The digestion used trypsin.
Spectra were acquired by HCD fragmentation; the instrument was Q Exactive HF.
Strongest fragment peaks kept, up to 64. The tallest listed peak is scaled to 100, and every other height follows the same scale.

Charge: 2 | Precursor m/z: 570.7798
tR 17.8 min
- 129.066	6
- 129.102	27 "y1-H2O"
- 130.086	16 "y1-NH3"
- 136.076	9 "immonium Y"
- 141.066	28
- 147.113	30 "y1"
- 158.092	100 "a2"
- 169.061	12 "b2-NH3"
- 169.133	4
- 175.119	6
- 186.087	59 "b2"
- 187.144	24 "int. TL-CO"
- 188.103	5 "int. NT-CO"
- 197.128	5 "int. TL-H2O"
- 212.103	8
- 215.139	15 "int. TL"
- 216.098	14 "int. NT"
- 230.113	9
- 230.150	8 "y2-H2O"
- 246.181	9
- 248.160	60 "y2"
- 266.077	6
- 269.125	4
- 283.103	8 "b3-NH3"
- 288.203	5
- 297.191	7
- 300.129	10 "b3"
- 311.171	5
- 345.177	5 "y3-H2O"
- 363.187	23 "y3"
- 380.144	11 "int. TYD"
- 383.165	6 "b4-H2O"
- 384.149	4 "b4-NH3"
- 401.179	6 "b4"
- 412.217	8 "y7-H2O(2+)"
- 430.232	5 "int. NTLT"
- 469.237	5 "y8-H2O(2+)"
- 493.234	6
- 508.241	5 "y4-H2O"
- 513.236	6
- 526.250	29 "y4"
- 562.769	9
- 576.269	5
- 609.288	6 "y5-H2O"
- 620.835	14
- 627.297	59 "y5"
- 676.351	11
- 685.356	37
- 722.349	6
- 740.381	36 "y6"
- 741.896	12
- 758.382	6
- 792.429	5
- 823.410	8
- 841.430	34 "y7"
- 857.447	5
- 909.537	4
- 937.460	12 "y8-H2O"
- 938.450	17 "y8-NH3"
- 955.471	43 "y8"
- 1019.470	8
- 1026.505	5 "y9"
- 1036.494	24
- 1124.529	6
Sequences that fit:
- NANTLTYDTK	0.99
Modifications: none
Formula: C48H77N13O19
Theoretical neutral mass: 1139.5459 Da
Mass error: -0.7 ppm
Share of listed intensity explained: 73%
Cleavages seen: 9 of 9
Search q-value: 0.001
Precursor neutral mass: 1139.545 Da
Residues the ladder does not order: none